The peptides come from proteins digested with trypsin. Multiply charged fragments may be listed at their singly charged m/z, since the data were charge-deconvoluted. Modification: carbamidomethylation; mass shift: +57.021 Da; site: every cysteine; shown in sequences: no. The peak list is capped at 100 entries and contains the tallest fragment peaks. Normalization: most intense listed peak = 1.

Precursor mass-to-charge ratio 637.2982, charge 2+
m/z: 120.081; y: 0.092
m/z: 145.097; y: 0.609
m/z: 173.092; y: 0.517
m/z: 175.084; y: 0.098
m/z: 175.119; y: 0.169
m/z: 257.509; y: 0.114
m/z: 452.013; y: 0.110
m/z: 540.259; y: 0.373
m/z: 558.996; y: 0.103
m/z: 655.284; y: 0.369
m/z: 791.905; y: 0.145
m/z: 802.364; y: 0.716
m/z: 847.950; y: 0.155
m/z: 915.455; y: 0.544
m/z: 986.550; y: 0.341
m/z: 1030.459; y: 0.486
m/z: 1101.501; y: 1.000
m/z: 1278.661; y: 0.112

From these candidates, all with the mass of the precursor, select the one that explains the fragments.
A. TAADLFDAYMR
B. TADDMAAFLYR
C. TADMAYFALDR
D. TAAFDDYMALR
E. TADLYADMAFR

Choice A, TAADLFDAYMR.

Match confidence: 99%
Peak assignments: y_9 1101.501, y_6 802.364, a_2 145.097, b_2 173.092, y_8 1030.459, y_4 540.259, y_5 655.284, y_1 175.119, imm(F) 120.081